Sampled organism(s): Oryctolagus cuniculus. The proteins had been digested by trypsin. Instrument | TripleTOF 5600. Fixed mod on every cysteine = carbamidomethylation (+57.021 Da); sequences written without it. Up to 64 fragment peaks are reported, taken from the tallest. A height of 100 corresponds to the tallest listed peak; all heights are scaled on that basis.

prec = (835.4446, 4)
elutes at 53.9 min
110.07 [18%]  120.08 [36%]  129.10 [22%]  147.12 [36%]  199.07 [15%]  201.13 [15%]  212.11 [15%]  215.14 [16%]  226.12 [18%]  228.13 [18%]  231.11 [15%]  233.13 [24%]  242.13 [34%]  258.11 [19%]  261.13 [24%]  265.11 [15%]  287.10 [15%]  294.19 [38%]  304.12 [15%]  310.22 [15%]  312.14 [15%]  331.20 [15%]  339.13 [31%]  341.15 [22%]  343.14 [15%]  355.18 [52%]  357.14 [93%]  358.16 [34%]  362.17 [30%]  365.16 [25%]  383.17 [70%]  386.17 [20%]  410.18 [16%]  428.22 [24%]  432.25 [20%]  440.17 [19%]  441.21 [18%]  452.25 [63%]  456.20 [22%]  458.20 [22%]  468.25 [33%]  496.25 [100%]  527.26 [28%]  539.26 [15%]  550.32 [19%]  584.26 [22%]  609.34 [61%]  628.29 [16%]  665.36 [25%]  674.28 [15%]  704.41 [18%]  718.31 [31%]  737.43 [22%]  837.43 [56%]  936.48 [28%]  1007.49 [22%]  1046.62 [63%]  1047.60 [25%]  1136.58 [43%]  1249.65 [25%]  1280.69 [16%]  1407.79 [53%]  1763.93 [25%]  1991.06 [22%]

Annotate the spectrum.
110.07 (Imm-H), 120.08 (Imm-F), 129.10 (y1-H2O), 147.12 (y1), 261.13 (internal-PY), 294.19 (y2), 310.22 (internal-PVL), 355.18 (a4), 357.14 (internal-PGSD), 362.17 (internal-PYT), 365.16 (b4-H2O), 383.17 (b4), 452.25 (y4), 496.25 (b5), 550.32 (b16+++), 609.34 (b6), 665.36 (y6), 704.41 (b13++), 737.43 (b7), 837.43 (y8), 936.48 (y9), 1046.62 (b10), 1136.58 (y11), 1249.65 (y12), 1407.79 (b13), 1763.93 (b17), 1991.06 (b20)

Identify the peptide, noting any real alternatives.
SGTHIIKPVLPYTPGSDVAGVIEAVGDNVSAFK (confidence 99%)